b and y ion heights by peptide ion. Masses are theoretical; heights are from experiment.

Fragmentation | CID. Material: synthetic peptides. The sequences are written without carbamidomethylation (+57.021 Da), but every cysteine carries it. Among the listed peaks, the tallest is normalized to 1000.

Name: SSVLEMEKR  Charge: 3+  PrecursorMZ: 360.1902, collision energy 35
	152.111 ... 2 <y2(2+)>
	175.071 ... 104 <b2>
	175.119 ... 104 <y1>
	216.632 ... 1 <y3(2+)>
	274.140 ... 9 <b3>
	282.152 ... 36 <y4(2+)>
	303.214 ... 18 <y2>
	346.673 ... 28 <y5(2+)>
	387.224 ... 7 <b4>
	403.215 ... 322 <y6(2+)>
	432.257 ... 4 <y3>
	452.726 ... 9 <b8(2+)>
	452.750 ... 1000 <y7(2+)>
	496.266 ... 134 <y8(2+)>
	516.266 ... 2 <b5>
	563.297 ... 6 <y4>
	647.307 ... 1 <b6>
	692.340 ... 6 <y5>
	776.349 ... 1 <b7>
	805.424 ... 1 <y6>

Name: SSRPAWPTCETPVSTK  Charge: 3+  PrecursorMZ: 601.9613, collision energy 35
	175.071 ... 13 <b2>
	248.160 ... 20 <y2>
	250.135 ... 8 <b5(2+)>
	266.160 ... 17 <y5(2+)>
	331.172 ... 68 <b3>
	335.193 ... 75 <y3>
	343.174 ... 168 <b6(2+)>
	381.206 ... 21 <y7(2+)>
	391.701 ... 93 <b7(2+)>
	428.225 ... 50 <b4>
	434.261 ... 32 <y4>
	442.225 ... 341 <b8(2+)>
	461.221 ... 152 <y8(2+)>
	499.262 ... 239 <b5>
	511.745 ... 65 <y9(2+)>
	522.240 ... 164 <b9(2+)>
	531.314 ... 235 <y5>
	560.271 ... 876 <y10(2+)>
	586.761 ... 277 <b10(2+)>
	632.361 ... 153 <y6>
	637.285 ... 182 <b11(2+)>
	653.311 ... 239 <y11(2+)>
	685.342 ... 1000 <b6>
	735.346 ... 127 <b13(2+)>
	761.404 ... 214 <y7>
	778.862 ... 49 <b14(2+)>
	782.394 ... 44 <b7>
	815.406 ... 58 <y14(2+)>
	883.442 ... 73 <b8>
	921.435 ... 162 <y8>
	1022.482 ... 35 <y9>
	1043.473 ... 10 <b9>
	1119.535 ... 57 <y10>
	1172.515 ... 3 <b10>
	1273.563 ... 2 <b11>
	1305.614 ... 2 <y11>

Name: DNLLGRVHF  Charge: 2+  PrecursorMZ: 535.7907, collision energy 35
	166.086 ... 98 <y1>
	230.077 ... 398 <b2>
	279.661 ... 37 <y4(2+)>
	303.145 ... 144 <y2>
	308.172 ... 15 <y5(2+)>
	335.188 ... 11 <b6(2+)>
	343.161 ... 384 <b3>
	364.714 ... 35 <y6(2+)>
	402.214 ... 57 <y3>
	421.256 ... 239 <y7(2+)>
	453.251 ... 1000 <b8(2+)>
	456.245 ... 69 <b4>
	478.277 ... 358 <y8(2+)>
	513.267 ... 120 <b5>
	558.315 ... 54 <y4>
	615.336 ... 814 <y5>
	669.368 ... 109 <b6>
	728.420 ... 633 <y6>
	768.436 ... 367 <b7>
	841.504 ... 93 <y7>
	905.495 ... 83 <b8>
	955.547 ... 1 <y8>

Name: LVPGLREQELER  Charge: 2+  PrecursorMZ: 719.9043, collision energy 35
	213.160 ... 9 <b2>
	304.162 ... 31 <y2>
	310.213 ... 62 <b3>
	383.235 ... 7 <b7(2+)>
	402.198 ... 3 <y6(2+)>
	417.246 ... 269 <y3>
	447.264 ... 7 <b8(2+)>
	480.249 ... 26 <y7(2+)>
	480.318 ... 26 <b5>
	536.791 ... 21 <y8(2+)>
	546.288 ... 33 <y4>
	565.302 ... 13 <y9(2+)>
	568.327 ... 13 <b10(2+)>
	613.828 ... 1000 <y10(2+)>
	636.419 ... 49 <b6>
	663.362 ... 69 <y11(2+)>
	674.347 ... 257 <y5>
	765.462 ... 125 <b7>
	803.389 ... 122 <y6>
	893.520 ... 28 <b8>
	959.490 ... 3 <y7>
	1022.563 ... 366 <b9>
	1072.575 ... 11 <y8>
	1129.596 ... 8 <y9>
	1135.647 ... 51 <b10>
	1226.649 ... 49 <y10>
	1264.690 ... 498 <b11>
	1325.717 ... 2 <y11>

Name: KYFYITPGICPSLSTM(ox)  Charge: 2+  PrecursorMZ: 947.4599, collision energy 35
	267.101 ... 4 <y2>
	292.166 ... 4 <b2>
	354.133 ... 42 <y3>
	439.234 ... 21 <b3>
	467.217 ... 16 <y4>
	542.297 ... 7 <b9(2+)>
	554.249 ... 9 <y5>
	602.297 ... 61 <b4>
	622.313 ... 6 <b10(2+)>
	651.302 ... 281 <y6>
	714.355 ... 4 <b12(2+)>
	715.381 ... 639 <b5>
	770.897 ... 16 <b13(2+)>
	811.332 ... 558 <y7>
	814.413 ... 22 <b14(2+)>
	816.429 ... 888 <b6>
	864.937 ... 27 <b15(2+)>
	913.482 ... 33 <b7>
	924.417 ... 20 <y8>
	970.503 ... 24 <b8>
	981.438 ... 32 <y9>
	1078.491 ... 1000 <y10>
	1083.587 ... 558 <b9>
	1179.538 ... 609 <y11>
	1243.618 ... 261 <b10>
	1292.622 ... 60 <y12>
	1340.671 ... 6 <b11>
	1427.703 ... 30 <b12>
	1455.686 ... 40 <y13>
	1540.787 ... 155 <b13>
	1602.754 ... 7 <y14>
	1627.819 ... 46 <b14>
	1728.867 ... 9 <b15>
	1765.818 ... 1 <y15>

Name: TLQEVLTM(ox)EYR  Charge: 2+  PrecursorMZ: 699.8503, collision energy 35
	215.139 ... 24 <b2>
	338.182 ... 217 <y2>
	343.198 ... 64 <b3>
	358.158 ... 5 <y5(2+)>
	414.700 ... 10 <y6(2+)>
	464.234 ... 12 <y7(2+)>
	467.225 ... 309 <y3>
	472.240 ... 152 <b4>
	528.755 ... 8 <y8(2+)>
	571.309 ... 381 <b5>
	592.784 ... 833 <y9(2+)>
	614.260 ... 357 <y4>
	649.326 ... 62 <y10(2+)>
	684.393 ... 392 <b6>
	715.308 ... 867 <y5>
	785.440 ... 153 <b7>
	828.392 ... 1000 <y6>
	927.460 ... 322 <y7>
	932.476 ... 166 <b8>
	1056.503 ... 380 <y8>
	1061.518 ... 204 <b9>
	1184.562 ... 148 <y9>
	1224.582 ... 224 <b10>